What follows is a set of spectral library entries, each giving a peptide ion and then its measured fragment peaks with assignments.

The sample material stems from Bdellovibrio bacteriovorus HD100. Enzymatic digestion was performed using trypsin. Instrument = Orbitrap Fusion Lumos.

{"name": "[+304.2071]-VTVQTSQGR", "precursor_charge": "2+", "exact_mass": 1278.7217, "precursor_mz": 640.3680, "msms": [
  {"moz": 216.098, "ab": 2},
  {"moz": 226.819, "ab": 17},
  {"moz": 230.170, "ab": 4},
  {"moz": 233.180, "ab": 3},
  {"moz": 305.214, "ab": 5, "annotation": "tag ion"},
  {"moz": 325.162, "ab": 3},
  {"moz": 360.199, "ab": 3, "annotation": "y3"},
  {"moz": 376.287, "ab": 8, "annotation": "a1"},
  {"moz": 404.282, "ab": 17, "annotation": "b1"},
  {"moz": 408.251, "ab": 3},
  {"moz": 447.230, "ab": 5, "annotation": "y4"},
  {"moz": 487.319, "ab": 2, "annotation": "b2-18"},
  {"moz": 505.330, "ab": 10, "annotation": "b2"},
  {"moz": 548.277, "ab": 3, "annotation": "y5"},
  {"moz": 586.386, "ab": 3, "annotation": "b3-18"},
  {"moz": 604.398, "ab": 10, "annotation": "b3"},
  {"moz": 618.355, "ab": 8},
  {"moz": 631.362, "ab": 9, "annotation": "prec-18^2+"},
  {"moz": 659.312, "ab": 3, "annotation": "y6-17"},
  {"moz": 676.335, "ab": 5, "annotation": "y6"},
  {"moz": 732.457, "ab": 12, "annotation": "b4"},
  {"moz": 775.405, "ab": 6, "annotation": "y7"},
  {"moz": 833.505, "ab": 5, "annotation": "b5"},
  {"moz": 876.451, "ab": 22, "annotation": "y8"},
  {"moz": 902.527, "ab": 4, "annotation": "b6-18"},
  {"moz": 920.535, "ab": 4, "annotation": "b6"},
  {"moz": 975.523, "ab": 6},
  {"moz": 1047.552, "ab": 6},
  {"moz": 1048.570, "ab": 4},
  {"moz": 1050.569, "ab": 9},
  {"moz": 1074.562, "ab": 6},
  {"moz": 1076.571, "ab": 2},
  {"moz": 1078.581, "ab": 3},
  {"moz": 1080.587, "ab": 3},
  {"moz": 1101.565, "ab": 9},
  {"moz": 1107.583, "ab": 8},
  {"moz": 1118.592, "ab": 100},
  {"moz": 1122.602, "ab": 73},
  {"moz": 1124.610, "ab": 65},
  {"moz": 1150.600, "ab": 7}
]}
Probability correct: 0.99

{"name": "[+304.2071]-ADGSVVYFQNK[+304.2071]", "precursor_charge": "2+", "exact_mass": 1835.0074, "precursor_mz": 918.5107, "msms": [
  {"moz": 226.826, "ab": 90},
  {"moz": 230.170, "ab": 30},
  {"moz": 233.180, "ab": 36},
  {"moz": 305.214, "ab": 48, "annotation": "tag ion"},
  {"moz": 376.251, "ab": 21, "annotation": "b1"},
  {"moz": 388.288, "ab": 21},
  {"moz": 451.320, "ab": 89, "annotation": "y1"},
  {"moz": 491.280, "ab": 55, "annotation": "b2"},
  {"moz": 544.283, "ab": 24},
  {"moz": 548.300, "ab": 24, "annotation": "b3"},
  {"moz": 565.361, "ab": 51, "annotation": "y2"},
  {"moz": 582.319, "ab": 23},
  {"moz": 622.335, "ab": 42},
  {"moz": 635.332, "ab": 55, "annotation": "b4"},
  {"moz": 681.390, "ab": 22},
  {"moz": 693.420, "ab": 41, "annotation": "y3"},
  {"moz": 706.406, "ab": 25, "annotation": "a5"},
  {"moz": 721.403, "ab": 23},
  {"moz": 734.401, "ab": 61, "annotation": "b5"},
  {"moz": 738.409, "ab": 41},
  {"moz": 833.466, "ab": 94, "annotation": "b6"},
  {"moz": 840.491, "ab": 56, "annotation": "y4"},
  {"moz": 857.454, "ab": 32},
  {"moz": 867.447, "ab": 22},
  {"moz": 884.456, "ab": 20},
  {"moz": 886.476, "ab": 27},
  {"moz": 909.502, "ab": 35, "annotation": "prec-18^2+"},
  {"moz": 981.512, "ab": 37},
  {"moz": 996.533, "ab": 63, "annotation": "b7"},
  {"moz": 999.520, "ab": 22},
  {"moz": 1003.555, "ab": 73, "annotation": "y5"},
  {"moz": 1070.558, "ab": 19},
  {"moz": 1102.612, "ab": 34, "annotation": "y6"},
  {"moz": 1115.595, "ab": 23},
  {"moz": 1143.600, "ab": 26, "annotation": "b8"},
  {"moz": 1271.653, "ab": 20, "annotation": "b9"},
  {"moz": 1385.688, "ab": 27, "annotation": "b10"},
  {"moz": 1657.844, "ab": 20},
  {"moz": 1674.868, "ab": 100},
  {"moz": 1678.881, "ab": 69}
]}
Probability correct: 0.99

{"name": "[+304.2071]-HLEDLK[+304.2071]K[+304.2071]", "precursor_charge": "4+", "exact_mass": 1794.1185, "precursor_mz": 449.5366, "msms": [
  {"moz": 207.642, "ab": 36},
  {"moz": 215.139, "ab": 4},
  {"moz": 221.640, "ab": 26, "annotation": "b1^2+"},
  {"moz": 226.822, "ab": 17},
  {"moz": 230.169, "ab": 5},
  {"moz": 233.180, "ab": 5},
  {"moz": 264.185, "ab": 5},
  {"moz": 278.181, "ab": 7, "annotation": "b2^2+"},
  {"moz": 305.213, "ab": 23, "annotation": "tag ion"},
  {"moz": 342.703, "ab": 10, "annotation": "b3^2+"},
  {"moz": 358.160, "ab": 5, "annotation": "internal LED"},
  {"moz": 388.286, "ab": 11},
  {"moz": 400.216, "ab": 33, "annotation": "b4^2+"},
  {"moz": 414.277, "ab": 29, "annotation": "a1"},
  {"moz": 441.269, "ab": 5},
  {"moz": 442.272, "ab": 100, "annotation": "b1"},
  {"moz": 442.314, "ab": 20, "annotation": "y2^2+"},
  {"moz": 451.319, "ab": 34, "annotation": "y1"},
  {"moz": 498.856, "ab": 16, "annotation": "y3^2+"},
  {"moz": 545.333, "ab": 4},
  {"moz": 545.669, "ab": 7},
  {"moz": 547.006, "ab": 4},
  {"moz": 547.339, "ab": 6},
  {"moz": 555.356, "ab": 8, "annotation": "b2"},
  {"moz": 556.368, "ab": 30, "annotation": "y4^2+"},
  {"moz": 611.884, "ab": 6, "annotation": "y5-18^2+"},
  {"moz": 620.889, "ab": 24, "annotation": "y5^2+"},
  {"moz": 625.882, "ab": 3},
  {"moz": 677.432, "ab": 7, "annotation": "y6^2+"},
  {"moz": 722.485, "ab": 4},
  {"moz": 726.494, "ab": 4},
  {"moz": 736.932, "ab": 4},
  {"moz": 740.938, "ab": 5},
  {"moz": 799.424, "ab": 11, "annotation": "b4"},
  {"moz": 950.595, "ab": 6},
  {"moz": 954.600, "ab": 5},
  {"moz": 956.613, "ab": 4},
  {"moz": 1079.635, "ab": 7},
  {"moz": 1083.649, "ab": 5},
  {"moz": 1085.655, "ab": 4}
]}
Probability correct: 0.99

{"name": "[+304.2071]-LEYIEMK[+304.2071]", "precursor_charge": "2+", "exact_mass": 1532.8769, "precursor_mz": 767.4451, "msms": [
  {"moz": 226.814, "ab": 41},
  {"moz": 226.830, "ab": 33},
  {"moz": 230.169, "ab": 20},
  {"moz": 233.179, "ab": 15},
  {"moz": 305.213, "ab": 31, "annotation": "tag ion"},
  {"moz": 355.197, "ab": 6},
  {"moz": 388.287, "ab": 8},
  {"moz": 390.302, "ab": 20, "annotation": "a1"},
  {"moz": 406.197, "ab": 6, "annotation": "internal EYI"},
  {"moz": 418.297, "ab": 45, "annotation": "b1"},
  {"moz": 451.319, "ab": 47, "annotation": "y1"},
  {"moz": 454.227, "ab": 8},
  {"moz": 455.231, "ab": 11},
  {"moz": 508.339, "ab": 9},
  {"moz": 525.263, "ab": 9},
  {"moz": 526.266, "ab": 11},
  {"moz": 547.339, "ab": 58, "annotation": "b2"},
  {"moz": 579.377, "ab": 9},
  {"moz": 582.360, "ab": 46, "annotation": "y2"},
  {"moz": 653.355, "ab": 8},
  {"moz": 682.405, "ab": 12, "annotation": "a3"},
  {"moz": 693.389, "ab": 6, "annotation": "y3-18"},
  {"moz": 710.403, "ab": 64, "annotation": "b3"},
  {"moz": 735.440, "ab": 16},
  {"moz": 737.422, "ab": 8},
  {"moz": 795.487, "ab": 7, "annotation": "a4"},
  {"moz": 800.422, "ab": 6},
  {"moz": 807.426, "ab": 7},
  {"moz": 823.485, "ab": 43, "annotation": "b4"},
  {"moz": 952.527, "ab": 49, "annotation": "b5"},
  {"moz": 987.550, "ab": 28, "annotation": "y5"},
  {"moz": 1083.570, "ab": 27, "annotation": "b6"},
  {"moz": 1116.589, "ab": 23, "annotation": "y6"},
  {"moz": 1155.978, "ab": 6},
  {"moz": 1229.670, "ab": 12},
  {"moz": 1301.701, "ab": 6},
  {"moz": 1355.721, "ab": 9},
  {"moz": 1372.747, "ab": 100},
  {"moz": 1376.754, "ab": 52},
  {"moz": 1378.768, "ab": 48}
]}
Probability correct: 0.99